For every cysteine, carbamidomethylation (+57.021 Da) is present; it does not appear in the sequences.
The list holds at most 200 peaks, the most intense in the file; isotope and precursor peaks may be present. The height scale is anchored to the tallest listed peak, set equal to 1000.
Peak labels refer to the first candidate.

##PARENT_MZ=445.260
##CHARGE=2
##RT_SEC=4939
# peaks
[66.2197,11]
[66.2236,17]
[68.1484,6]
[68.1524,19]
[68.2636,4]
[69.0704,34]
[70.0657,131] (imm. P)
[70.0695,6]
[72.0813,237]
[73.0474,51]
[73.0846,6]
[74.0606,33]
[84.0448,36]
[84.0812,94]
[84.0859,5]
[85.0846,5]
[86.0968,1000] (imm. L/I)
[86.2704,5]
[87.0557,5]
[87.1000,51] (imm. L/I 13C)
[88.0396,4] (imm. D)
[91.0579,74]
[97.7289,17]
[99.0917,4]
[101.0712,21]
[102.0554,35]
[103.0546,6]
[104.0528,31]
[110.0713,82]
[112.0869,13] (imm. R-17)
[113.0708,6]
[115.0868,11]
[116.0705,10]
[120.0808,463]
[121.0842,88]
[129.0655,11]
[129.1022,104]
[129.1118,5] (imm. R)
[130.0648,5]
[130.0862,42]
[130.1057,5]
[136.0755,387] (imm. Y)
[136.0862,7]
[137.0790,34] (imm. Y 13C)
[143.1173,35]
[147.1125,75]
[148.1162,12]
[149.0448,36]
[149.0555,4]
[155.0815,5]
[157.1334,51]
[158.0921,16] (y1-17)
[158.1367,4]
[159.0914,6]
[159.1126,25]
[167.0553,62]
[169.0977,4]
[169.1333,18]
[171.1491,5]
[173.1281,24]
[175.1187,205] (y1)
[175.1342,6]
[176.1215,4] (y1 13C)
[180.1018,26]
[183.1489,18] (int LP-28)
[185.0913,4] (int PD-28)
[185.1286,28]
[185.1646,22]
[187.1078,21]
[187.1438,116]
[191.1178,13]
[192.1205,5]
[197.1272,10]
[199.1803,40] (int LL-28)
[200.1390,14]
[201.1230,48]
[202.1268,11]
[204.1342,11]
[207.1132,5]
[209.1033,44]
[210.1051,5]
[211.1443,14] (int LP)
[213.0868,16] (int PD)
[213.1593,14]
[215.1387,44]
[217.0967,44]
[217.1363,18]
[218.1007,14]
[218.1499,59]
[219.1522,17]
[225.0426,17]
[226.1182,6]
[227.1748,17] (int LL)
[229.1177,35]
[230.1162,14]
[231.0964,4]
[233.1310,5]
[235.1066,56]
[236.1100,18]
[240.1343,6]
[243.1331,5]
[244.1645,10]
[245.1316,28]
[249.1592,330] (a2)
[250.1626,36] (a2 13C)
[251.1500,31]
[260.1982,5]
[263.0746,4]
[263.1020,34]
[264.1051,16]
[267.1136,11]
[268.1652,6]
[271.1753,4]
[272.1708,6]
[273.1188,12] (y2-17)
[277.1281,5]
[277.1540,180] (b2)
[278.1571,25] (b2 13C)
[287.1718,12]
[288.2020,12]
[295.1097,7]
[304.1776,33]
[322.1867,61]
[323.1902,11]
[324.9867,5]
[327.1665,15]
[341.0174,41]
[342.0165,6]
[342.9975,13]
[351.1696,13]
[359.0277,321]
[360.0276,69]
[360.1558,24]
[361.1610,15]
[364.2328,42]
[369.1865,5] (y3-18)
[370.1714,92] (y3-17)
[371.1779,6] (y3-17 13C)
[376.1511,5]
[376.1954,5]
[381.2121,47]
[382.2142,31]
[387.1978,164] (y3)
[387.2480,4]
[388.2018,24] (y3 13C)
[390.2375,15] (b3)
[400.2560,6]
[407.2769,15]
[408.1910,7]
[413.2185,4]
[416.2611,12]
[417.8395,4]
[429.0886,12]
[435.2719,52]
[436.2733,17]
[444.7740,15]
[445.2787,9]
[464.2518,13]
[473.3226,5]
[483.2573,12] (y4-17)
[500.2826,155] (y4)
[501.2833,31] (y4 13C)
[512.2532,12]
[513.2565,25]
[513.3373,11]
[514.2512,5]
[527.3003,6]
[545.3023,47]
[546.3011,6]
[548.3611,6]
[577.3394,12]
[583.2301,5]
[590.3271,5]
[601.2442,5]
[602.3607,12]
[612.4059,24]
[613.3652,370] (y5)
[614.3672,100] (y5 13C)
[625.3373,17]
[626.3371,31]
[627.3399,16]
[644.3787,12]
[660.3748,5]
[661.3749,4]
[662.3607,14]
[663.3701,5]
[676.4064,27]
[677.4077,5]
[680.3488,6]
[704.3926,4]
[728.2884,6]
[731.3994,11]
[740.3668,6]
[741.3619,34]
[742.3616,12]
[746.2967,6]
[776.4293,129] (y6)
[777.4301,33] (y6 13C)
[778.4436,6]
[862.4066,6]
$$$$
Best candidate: IYLLPDR
Assignment confidence: 98%
Elemental formula: C42H68N10O11; Bond coverage: 5 of 6; Neutral mass: 888.505 Da; Stretches of unproven order: P5-D6

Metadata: Organism of origin: Mus musculus. Experimental condition: material: whole brain; genotype: microglia-specific Grb2 knockout (Cx3cr1-Cre Grb2 fl/fl); health: hydrocephalus. The enzyme used for digestion was trypsin. Acquired on Q Exactive Plus with HCD.